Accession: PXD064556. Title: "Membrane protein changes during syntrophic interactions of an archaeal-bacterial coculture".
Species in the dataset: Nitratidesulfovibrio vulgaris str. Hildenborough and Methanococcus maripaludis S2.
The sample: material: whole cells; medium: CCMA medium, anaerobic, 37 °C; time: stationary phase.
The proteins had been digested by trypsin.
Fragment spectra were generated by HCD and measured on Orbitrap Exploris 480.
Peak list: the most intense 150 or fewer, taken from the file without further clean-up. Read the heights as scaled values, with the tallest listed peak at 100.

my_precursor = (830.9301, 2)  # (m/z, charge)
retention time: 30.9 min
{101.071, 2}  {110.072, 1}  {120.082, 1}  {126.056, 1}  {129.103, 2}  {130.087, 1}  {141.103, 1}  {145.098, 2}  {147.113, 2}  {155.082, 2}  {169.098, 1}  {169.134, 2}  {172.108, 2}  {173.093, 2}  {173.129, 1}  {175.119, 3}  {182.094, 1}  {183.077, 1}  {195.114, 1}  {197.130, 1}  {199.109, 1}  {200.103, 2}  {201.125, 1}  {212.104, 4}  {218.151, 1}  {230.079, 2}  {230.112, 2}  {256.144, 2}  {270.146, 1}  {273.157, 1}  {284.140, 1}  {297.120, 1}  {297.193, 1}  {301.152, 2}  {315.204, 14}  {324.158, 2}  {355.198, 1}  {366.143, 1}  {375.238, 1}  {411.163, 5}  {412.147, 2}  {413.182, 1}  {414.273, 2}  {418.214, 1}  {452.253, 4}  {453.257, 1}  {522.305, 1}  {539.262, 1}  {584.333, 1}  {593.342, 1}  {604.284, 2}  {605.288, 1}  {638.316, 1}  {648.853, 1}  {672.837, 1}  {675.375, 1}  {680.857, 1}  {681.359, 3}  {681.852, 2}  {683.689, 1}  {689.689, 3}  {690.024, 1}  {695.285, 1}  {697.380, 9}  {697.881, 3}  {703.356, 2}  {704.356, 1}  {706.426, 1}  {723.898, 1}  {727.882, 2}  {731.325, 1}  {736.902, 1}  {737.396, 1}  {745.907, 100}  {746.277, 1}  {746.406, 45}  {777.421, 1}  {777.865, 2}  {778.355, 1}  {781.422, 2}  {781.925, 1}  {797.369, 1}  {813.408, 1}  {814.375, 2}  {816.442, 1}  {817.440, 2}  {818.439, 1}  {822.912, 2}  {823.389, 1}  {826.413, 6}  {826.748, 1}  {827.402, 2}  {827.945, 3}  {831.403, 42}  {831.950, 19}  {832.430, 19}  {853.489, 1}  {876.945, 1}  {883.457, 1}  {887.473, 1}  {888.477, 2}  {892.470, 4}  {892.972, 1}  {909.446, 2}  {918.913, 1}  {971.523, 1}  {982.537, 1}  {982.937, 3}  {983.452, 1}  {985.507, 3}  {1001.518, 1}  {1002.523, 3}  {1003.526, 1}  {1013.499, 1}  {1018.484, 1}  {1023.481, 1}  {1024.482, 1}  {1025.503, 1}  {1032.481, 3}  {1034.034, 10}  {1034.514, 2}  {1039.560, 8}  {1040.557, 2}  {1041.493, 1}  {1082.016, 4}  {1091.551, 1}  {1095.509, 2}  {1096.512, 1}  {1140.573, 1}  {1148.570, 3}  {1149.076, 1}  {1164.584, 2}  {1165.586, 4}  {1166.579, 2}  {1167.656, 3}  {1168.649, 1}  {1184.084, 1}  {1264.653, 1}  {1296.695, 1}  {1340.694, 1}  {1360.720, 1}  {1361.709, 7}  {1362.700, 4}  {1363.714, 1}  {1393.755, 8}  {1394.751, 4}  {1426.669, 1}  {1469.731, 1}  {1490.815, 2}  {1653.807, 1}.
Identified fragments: 175.119 is y1, 604.284 is y4, 703.356 is y5, 816.442 is y6, 887.473 is y7, 1001.518 is y8, 1164.584 is y9, 1360.720 is y11, 680.857 is y11(2+), 173.093 is b2, 230.112 is b3, 301.152 is b4, 155.082 is b2-H2O, 212.104 is b3-H2O, 827.402 is b9-H2O, 1039.560 is b11-H2O, 145.098 is a2, 273.157 is a4, 101.071 is Q immonium, 605.288 is y4 M+1, 704.356 is y5 M+1, 1040.557 is b11-H2O M+1
Peptide: ATGAPVYNAIVWQDR
Reliability: 90%
Lower-ranked matches: none close
PTMs: none
Chemical formula: C75H113N21O22
Monoisotopic mass: 1659.8369 Da
Matched intensity: 9%
Backbone bonds with an ion: 10 of 14
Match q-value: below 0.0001
Precursor neutral mass: 1659.846 Da